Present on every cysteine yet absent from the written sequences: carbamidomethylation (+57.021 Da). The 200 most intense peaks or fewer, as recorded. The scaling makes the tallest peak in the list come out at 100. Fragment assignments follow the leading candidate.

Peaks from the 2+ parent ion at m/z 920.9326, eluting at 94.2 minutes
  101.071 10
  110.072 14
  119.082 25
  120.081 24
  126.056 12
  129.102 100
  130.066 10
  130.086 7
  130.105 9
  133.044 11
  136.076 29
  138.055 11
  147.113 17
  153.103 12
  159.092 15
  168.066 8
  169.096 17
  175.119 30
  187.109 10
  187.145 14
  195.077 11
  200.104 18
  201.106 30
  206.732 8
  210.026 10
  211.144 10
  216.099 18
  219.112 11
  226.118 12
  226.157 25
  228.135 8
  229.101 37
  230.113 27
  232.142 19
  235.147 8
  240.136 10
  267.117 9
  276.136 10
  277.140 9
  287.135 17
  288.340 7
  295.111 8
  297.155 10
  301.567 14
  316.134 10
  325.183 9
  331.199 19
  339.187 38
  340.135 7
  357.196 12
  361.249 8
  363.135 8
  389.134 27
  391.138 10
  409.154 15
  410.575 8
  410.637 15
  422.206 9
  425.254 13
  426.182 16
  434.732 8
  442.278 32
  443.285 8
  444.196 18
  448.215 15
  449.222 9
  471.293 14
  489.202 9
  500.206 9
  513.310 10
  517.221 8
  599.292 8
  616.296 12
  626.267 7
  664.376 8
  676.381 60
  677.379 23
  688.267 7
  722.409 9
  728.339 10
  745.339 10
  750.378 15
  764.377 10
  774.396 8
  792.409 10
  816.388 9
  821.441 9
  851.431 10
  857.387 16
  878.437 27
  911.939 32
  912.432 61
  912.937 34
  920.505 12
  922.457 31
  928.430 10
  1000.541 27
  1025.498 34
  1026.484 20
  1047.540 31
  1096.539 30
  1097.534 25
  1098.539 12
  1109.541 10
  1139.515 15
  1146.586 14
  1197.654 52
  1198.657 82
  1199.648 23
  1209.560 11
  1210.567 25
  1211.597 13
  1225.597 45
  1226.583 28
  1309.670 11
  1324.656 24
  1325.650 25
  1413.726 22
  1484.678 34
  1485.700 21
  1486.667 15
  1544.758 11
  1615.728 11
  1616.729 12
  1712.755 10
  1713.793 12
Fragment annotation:
  120.081 immonium F
  133.044 immonium C(cam)
  136.076 immonium Y
  175.119 y1
  226.157 b2
  232.142 y2
  339.187 b3-H2O
  357.196 b3
  389.134 internal PMC
  425.254 y4-NH3
  442.278 y4
  443.285 y4 13C
  500.206 b4-NH3
  513.310 y5
  517.221 b4
  616.296 b5
  676.381 y6
  677.379 y6 13C
  745.339 b6
  816.388 b7
  878.437 y8
  911.939 precursor-H2O^2+
  912.432 precursor-NH3^2+
  912.937 precursor-NH3^2+ 13C
  1025.498 y9
  1096.539 y10
  1097.534 y10 13C
  1098.539 y10 13C2
  1225.597 y11
  1324.656 y12
  1325.650 y12 13C
  1484.678 y13
  1615.728 y14
  1616.729 y14 13C
  1712.755 y15
Suggested sequence: KPMCVEAFSDYAPLGR
Certainty: strong, 90%
Elemental formula: C81H125N21O24S2; Monoisotopic mass: 1839.8648 Da; Precursor mass error: -7.7 ppm; Backbone bonds with an ion: 13 of 15; Observed mass: 1839.851 Da; Peptide ends: one end was not made by the enzyme; Order taken from the database: S9-D10, P13-L14

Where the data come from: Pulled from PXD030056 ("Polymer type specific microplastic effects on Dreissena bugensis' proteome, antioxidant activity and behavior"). The sample is from Dreissena rostriformis bugensis. Recorded for this sample: material: digestive gland. Enzyme: trypsin. These spectra were measured on Q Exactive HF-X.